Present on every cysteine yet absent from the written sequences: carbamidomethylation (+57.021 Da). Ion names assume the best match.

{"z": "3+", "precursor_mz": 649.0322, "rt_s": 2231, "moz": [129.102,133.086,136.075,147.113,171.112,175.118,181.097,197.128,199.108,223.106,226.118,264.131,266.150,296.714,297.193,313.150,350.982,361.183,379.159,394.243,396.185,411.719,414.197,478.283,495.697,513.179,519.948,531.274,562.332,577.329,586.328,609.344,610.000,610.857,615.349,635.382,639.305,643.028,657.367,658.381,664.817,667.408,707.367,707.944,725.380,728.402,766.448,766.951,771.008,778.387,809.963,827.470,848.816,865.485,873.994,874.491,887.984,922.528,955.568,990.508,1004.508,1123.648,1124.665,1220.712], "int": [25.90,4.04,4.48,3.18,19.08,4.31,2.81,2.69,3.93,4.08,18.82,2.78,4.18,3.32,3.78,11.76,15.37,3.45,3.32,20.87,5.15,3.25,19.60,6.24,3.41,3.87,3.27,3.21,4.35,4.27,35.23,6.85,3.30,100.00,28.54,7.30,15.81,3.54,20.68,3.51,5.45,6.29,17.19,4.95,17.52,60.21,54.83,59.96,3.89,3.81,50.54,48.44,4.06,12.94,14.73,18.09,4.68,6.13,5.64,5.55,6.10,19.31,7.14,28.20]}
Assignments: {"175.118": "y1 +R", "586.328": "y5", "657.367": "y6 +A", "728.402": "y7 +A", "827.470": "y8 +V", "955.568": "y9 +K", "478.283": "y9++", "1123.648": "y11 +PA", "562.332": "y11++", "1220.712": "y12 +P", "610.857": "y12++", "667.408": "y13++ +L", "766.448": "y15++ +PT", "809.963": "y16++ +S", "873.994": "y17++ +Q", "922.528": "y18++ +P", "615.349": "y18+++", "199.108": "b2 +TP", "414.197": "b4 +QS", "725.380": "b7 +PTL", "990.508": "b10 +PPA", "609.344": "b12++ +KV", "865.485": "y17-NH3++", "181.097": "b2-H2O", "396.185": "b4-H2O", "707.367": "b7-H2O", "171.112": "a2", "643.028": "p-H2O+++", "226.118": "internal PQ", "266.150": "internal PPA", "297.193": "internal PAK", "313.150": "internal PQS", "394.243": "internal PPAK", "577.329": "internal PTLPPA", "766.951": "y15++ iso1", "874.491": "y17++ iso1"}
Peptide candidates:
1. TPQSPTLPPAKVAAPNLSR, probability 99%
Modifications: none
Formula: C86H145N25O26
Calculated monoisotopic mass: 1944.0793 Da
Backbone bonds with an ion: 13 of 18
Protein: Coxsackievirus and adenovirus receptor (CXADR, P78310)
Position in protein: 329-347
Taxon: Homo sapiens
Observed mass: 1944.075 Da
Order not fixed by the main ion series: P5-T6, P9-A10, P15-S18

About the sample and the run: Species: Homo sapiens. Proteolysis was carried out with trypsin. Fragmented using HCD.